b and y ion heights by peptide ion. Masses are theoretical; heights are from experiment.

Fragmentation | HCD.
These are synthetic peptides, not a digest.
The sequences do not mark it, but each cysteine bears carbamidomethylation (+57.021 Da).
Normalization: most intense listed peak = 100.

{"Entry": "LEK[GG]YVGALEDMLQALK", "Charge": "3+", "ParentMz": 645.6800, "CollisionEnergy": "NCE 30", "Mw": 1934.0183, "peaks": [[147.11,23,"y1"],[243.13,29,"b2"],[260.20,16,"y2"],[331.23,21,"y3"],[402.72,4,"b6 2+"],[438.23,9,"b7 2+"],[459.29,25,"y4"],[485.27,9,"b3"],[530.79,6,"y9 2+"],[572.38,27,"y5"],[616.81,6,"b10 2+"],[648.34,10,"b4"],[703.42,28,"y6"],[747.40,16,"b5"],[818.44,100,"y7"],[846.95,11,"y14 2+"],[875.46,91,"b7"],[947.49,100,"y8"],[988.55,14,"b8"],[1060.57,23,"y9"],[1188.63,12,"y11"],[1232.62,11,"b10"]]}

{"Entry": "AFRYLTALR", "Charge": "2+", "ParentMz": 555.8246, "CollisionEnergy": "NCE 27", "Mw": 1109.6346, "peaks": [[175.12,100,"y1"],[219.11,18,"b2"],[288.20,5,"y2"],[359.24,8,"y3"],[375.21,30,"b3"],[412.23,7,"b7 2+"],[446.77,9,"y7 2+"],[460.29,20,"y4"],[520.31,6,"y8 2+"],[573.37,22,"y5"],[651.36,10,"b5"],[736.44,54,"y6"],[752.41,10,"b6"],[823.45,34,"b7"],[936.53,66,"b8"]]}

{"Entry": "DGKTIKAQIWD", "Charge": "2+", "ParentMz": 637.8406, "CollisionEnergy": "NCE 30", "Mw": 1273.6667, "peaks": [[134.04,15,"y1"],[173.06,3,"b2"],[258.14,2,"b5 2+"],[301.15,19,"b3"],[320.12,100,"y2"],[402.20,31,"b4"],[421.74,8,"b8 2+"],[433.21,11,"y3"],[478.28,19,"b9 2+"],[515.28,41,"b5"],[551.82,7,"y9 2+"],[561.27,4,"y4"],[571.32,38,"b10 2+"],[580.33,15,"y10 2+"],[632.30,4,"y5"],[643.38,11,"b6"],[714.41,11,"b7"],[760.40,19,"y6"],[842.47,31,"b8"],[873.48,14,"y7"],[955.56,61,"b9"],[974.53,28,"y8"]]}